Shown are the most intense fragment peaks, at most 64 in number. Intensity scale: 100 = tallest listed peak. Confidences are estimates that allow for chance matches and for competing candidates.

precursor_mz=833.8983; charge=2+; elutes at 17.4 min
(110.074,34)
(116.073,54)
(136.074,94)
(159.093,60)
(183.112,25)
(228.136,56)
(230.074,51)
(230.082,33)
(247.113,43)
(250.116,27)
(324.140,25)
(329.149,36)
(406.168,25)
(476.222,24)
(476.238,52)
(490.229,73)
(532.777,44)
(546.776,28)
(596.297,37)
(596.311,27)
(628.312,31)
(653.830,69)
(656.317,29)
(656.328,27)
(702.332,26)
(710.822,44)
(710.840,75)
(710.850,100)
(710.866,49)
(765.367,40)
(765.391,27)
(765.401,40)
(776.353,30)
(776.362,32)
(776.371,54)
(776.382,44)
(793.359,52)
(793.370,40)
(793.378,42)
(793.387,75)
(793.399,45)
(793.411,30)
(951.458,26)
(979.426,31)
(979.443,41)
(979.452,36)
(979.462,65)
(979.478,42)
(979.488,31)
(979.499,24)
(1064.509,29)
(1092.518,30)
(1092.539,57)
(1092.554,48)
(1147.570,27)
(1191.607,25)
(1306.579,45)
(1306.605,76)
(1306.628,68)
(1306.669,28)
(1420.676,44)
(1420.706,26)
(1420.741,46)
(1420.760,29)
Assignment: LNYQHHWIVDNMP (confident)
Mods: none
Elemental formula: C76H107N21O20S
Calculated monoisotopic mass: 1665.7722 Da
Precursor mass error: +5.9 ppm
Share of listed intensity explained: 37%
Source protein: Transmembrane 9 superfamily member 2 (TM9SF2, Q99805)
Location: 148-160
Taxon: Homo sapiens
Residues the ladder does not order: L1-N2, Y3-H5
Labelled peaks:
- 110.074: immonium H
- 136.074: immonium Y
- 159.093: immonium W
- 228.136: b2
- 247.113: y2
- 329.149: int(VDN)
- 490.229: b7²⁺
- 546.776: b8²⁺
- 596.311: b9²⁺
- 653.830: b10²⁺
- 656.317: b5
- 702.332: b11-NH3²⁺
- 710.840: b11²⁺
- 776.353: b6-NH3
- 776.362: b12²⁺
- 793.378: b6
- 951.458: a7
- 979.452: b7
- 1092.539: b8
- 1191.607: b9
- 1306.628: b10
- 1420.676: b11

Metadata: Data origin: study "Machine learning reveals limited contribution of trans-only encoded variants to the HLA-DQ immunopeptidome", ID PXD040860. The sample is from Homo sapiens. Experimental condition: run type: fraction series; strain: IHW09004; material: HLA-homozygous B lymphoblastoid cells; medium: RPMI with 15% fetal bovine serum and sodium pyruvate; extract: HLA-DQ-bound peptides (SPVL3 antibody affinity eluate); fraction: RP-HPLC fraction 22. Prep note: protease digestion skipped. Data were collected on TripleTOF 5600.